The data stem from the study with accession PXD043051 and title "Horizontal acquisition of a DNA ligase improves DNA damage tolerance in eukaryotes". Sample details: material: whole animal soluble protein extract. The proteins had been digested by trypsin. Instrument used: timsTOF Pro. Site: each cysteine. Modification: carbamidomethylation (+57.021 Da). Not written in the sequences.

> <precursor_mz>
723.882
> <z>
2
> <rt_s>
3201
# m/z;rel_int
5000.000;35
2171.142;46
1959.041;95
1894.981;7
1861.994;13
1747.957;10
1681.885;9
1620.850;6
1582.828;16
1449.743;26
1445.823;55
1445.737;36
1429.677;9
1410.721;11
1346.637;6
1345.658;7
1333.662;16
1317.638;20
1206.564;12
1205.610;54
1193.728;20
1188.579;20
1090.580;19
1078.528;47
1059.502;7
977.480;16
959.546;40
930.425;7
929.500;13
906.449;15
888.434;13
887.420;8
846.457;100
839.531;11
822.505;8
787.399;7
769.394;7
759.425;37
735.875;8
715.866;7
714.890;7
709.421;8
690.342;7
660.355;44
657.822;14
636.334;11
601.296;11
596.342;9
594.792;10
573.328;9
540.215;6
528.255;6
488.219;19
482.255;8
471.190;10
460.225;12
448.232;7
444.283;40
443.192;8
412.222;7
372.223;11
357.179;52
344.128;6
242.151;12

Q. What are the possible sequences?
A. LQDMLSVSEPISK
Probability correct: 0.99

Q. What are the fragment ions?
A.
444.283: y4
573.328: y5
660.355: y6
759.425: y7
846.457: y8
959.546: y9
1090.580: y10
1205.610: y11
1333.662: y12
242.151: b2
357.179: b3
488.219: b4
601.296: b5
787.399: b7
1188.579: y11-NH3
594.792: y11-NH3++
471.190: b4-NH3
769.394: b7-H2O
460.225: a4